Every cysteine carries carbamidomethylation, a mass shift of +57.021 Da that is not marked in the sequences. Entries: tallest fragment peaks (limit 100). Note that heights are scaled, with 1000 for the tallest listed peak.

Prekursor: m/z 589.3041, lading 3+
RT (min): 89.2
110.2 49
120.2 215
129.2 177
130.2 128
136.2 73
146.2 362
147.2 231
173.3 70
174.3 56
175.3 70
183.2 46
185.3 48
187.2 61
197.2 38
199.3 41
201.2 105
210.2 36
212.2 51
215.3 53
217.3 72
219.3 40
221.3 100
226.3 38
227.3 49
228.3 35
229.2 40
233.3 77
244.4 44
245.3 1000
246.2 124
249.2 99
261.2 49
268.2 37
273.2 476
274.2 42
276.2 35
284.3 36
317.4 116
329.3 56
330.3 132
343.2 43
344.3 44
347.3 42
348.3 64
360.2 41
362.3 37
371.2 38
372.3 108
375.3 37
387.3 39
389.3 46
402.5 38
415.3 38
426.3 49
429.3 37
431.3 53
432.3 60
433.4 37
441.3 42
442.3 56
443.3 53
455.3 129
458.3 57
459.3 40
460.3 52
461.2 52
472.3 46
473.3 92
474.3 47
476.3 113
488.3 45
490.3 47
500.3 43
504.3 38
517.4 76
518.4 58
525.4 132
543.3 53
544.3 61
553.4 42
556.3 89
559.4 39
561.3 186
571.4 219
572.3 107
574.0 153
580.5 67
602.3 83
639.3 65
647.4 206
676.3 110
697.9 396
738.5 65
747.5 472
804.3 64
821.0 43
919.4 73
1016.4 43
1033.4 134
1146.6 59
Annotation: {"y1": 147.2, "y2": 246.2, "y3": 317.4, "y4": 432.3, "y5": 561.3, "y6": 676.3, "y9": 1033.4, "y9++": 517.4, "y10": 1146.6, "y10++": 574.0, "y11++": 647.4, "y12++": 697.9, "y13++": 747.5, "y14++": 821.0, "b2": 273.2, "b3": 372.3, "b4": 473.3, "y1-H2O": 129.2, "y2-NH3": 229.2, "y5-NH3": 544.3, "b4-H2O": 455.3, "a2": 245.3, "a3": 344.3, "immonium F": 120.2}
Top candidate: (+26)-VFVTFLNDKDEDAVK, probability 85%
Mods: an acetaldehyde adduct on the N-terminus
Bonds covered: 12 of 14
Precursor neutral mass: 1764.890 Da
Order not fixed by the main ion series: N7-K9

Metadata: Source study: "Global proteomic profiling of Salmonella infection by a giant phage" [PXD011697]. For digestion, trypsin was used. The instrument was Orbitrap Fusion Lumos. Expect fragment mass errors of up to 0.5 m/z.